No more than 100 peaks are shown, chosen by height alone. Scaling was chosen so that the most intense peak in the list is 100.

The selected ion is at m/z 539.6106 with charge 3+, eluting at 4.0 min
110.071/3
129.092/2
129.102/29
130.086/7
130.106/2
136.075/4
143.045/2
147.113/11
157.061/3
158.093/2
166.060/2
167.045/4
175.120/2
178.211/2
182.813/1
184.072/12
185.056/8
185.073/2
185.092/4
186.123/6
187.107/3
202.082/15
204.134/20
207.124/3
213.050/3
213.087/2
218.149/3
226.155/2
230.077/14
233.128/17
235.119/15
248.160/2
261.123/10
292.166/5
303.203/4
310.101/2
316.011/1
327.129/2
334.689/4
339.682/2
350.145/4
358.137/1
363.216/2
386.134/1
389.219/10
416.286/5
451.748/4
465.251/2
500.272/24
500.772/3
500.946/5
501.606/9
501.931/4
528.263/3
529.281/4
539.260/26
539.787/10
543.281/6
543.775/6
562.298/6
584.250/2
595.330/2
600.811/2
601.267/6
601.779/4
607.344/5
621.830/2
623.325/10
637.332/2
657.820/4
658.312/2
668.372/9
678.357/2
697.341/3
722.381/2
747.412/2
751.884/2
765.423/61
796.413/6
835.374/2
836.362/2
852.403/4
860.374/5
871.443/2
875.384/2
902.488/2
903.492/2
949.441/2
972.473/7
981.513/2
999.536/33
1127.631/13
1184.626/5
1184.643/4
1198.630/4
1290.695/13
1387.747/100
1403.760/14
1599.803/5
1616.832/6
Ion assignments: 147.113 -> y1 +K, 204.134 -> y2 +G, 303.203 -> y3 +V, 416.286 -> y4 +L, 668.372 -> y6 +HD, 334.689 -> y6++, 765.423 -> y7 +P, 902.488 -> y8 +H, 451.748 -> y8++, 999.536 -> y9 +P, 500.272 -> y9++, 1127.631 -> y10 +K, 1290.695 -> y11 +Y, 1387.747 -> y12 +P, 751.884 -> y13++ +D, 230.077 -> b2 +ND, 327.129 -> b3 +P, 852.403 -> b7, 601.267 -> b10++ +PHD, 657.820 -> b11++ +L, 129.102 -> y1-H2O, 130.086 -> y1-NH3, 186.123 -> y2-H2O, 187.107 -> y2-NH3, 747.412 -> y7-H2O, 637.332 -> y11-NH3++, 213.050 -> b2-NH3, 310.101 -> b3-NH3, 835.374 -> b7-NH3, 202.082 -> a2, 185.092 -> internal-DP-CO, 207.124 -> internal-PH-CO, 213.087 -> internal-DP, 226.155 -> internal-KP, 233.128 -> internal-PY-CO, 235.119 -> internal-PH, 261.123 -> internal-PY, 292.166 -> internal-YK, 350.145 -> internal-PHD, 363.216 -> internal-KPH, 389.219 -> internal-PYK, 562.298 -> internal-PHDLV, 623.325 -> internal-PYKPH, 697.341 -> internal-PHPHDL, 110.071 -> immonium H, 136.075 -> immonium Y, 130.106 -> y1-H2O isotope, 500.772 -> y9++ isotope
Possible identities:
- NDPYKPHPHDLVGK, 0.99
Chemical formula: C73H109N21O21 | Calculated mass: 1615.8107 Da | Share of listed intensity explained: 70% | Bond coverage: 12 of 13 | Precursor neutral mass: 1615.810 Da | Order not shown by the fragments: H9-D10

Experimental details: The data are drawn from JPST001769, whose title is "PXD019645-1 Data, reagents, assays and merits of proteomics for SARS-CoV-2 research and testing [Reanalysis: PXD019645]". Cleaved with trypsin. The instrument used was Orbitrap Fusion Lumos.